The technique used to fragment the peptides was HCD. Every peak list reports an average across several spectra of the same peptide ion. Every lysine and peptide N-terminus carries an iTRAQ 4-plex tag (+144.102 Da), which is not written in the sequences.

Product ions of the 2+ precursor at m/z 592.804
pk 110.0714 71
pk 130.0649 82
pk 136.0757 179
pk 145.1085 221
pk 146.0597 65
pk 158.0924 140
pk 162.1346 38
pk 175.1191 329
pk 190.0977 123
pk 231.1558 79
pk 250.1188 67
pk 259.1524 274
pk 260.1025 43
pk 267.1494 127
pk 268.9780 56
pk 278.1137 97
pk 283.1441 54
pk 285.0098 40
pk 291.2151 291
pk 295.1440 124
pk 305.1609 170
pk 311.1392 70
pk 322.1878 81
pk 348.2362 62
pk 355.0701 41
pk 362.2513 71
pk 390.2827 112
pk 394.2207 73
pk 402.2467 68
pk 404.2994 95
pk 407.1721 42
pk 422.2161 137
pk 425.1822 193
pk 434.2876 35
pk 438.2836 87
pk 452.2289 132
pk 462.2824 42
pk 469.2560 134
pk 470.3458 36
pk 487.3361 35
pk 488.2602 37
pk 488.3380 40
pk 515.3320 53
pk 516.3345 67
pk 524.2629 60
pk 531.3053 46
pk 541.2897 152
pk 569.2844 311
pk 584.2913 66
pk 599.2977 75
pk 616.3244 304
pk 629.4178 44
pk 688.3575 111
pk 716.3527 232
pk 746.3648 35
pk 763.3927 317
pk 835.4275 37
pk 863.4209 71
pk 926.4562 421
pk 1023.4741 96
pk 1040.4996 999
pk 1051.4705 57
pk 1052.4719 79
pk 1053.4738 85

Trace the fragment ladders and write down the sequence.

The uncharged mass of the precursor at m/z 592.804 (2+) is 1183.593 Da.

From a start of water plus a proton (19.018), the y ions read from the C-terminal end:
y1 175.1191: +156.1013 = R
y2 322.1878: +147.0687 = F
y3 469.2560: +147.0682 = F
y4 616.3244: +147.0684 = F
y5 763.3927: +147.0683 = F
y6 926.4562: +163.0635 = Y
What is left from the last y ion to MH+: 258.14 = N with the terminal +144.10

In the b series, reading runs from the N-terminus and begins at a proton (1.007):
b1 259.1524: +258.1451 = N with the terminal +144.10
b2 422.2161: +163.0637 = Y
b3 569.2844: +147.0683 = F
b4 716.3527: +147.0683 = F
b5 863.4209: +147.0682 = F
The last b ion falls 303.17 short of MH+ minus water, which corresponds to possibly F + R

Match = NYFFFFR, mass (calc.) = 1183.594 Da.

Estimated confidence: firm, 99%
Assigned peaks: 136.0757 (immonium Y), 145.1085 (tag ion), 158.0924 (y(1)-17), 175.1191 (y(1)), 231.1558 (a(1)), 259.1524 (b(1)), 267.1494 (FF-28 internal), 283.1441 (YF-28 internal), 295.1440 (FF internal), 305.1609 (y(2)-17), 311.1392 (YF internal), 322.1878 (y(2)), 394.2207 (a(2)), 422.2161 (b(2)), 452.2289 (y(3)-17), 469.2560 (y(3)), 541.2897 (a(3)), 569.2844 (b(3)), 584.2913 (precursor-17^2), 599.2977 (y(4)-17), 616.3244 (y(4)), 688.3575 (a(4)), 716.3527 (b(4)), 746.3648 (y(5)-17), 763.3927 (y(5)), 835.4275 (a(5)), 863.4209 (b(5)), 926.4562 (y(6))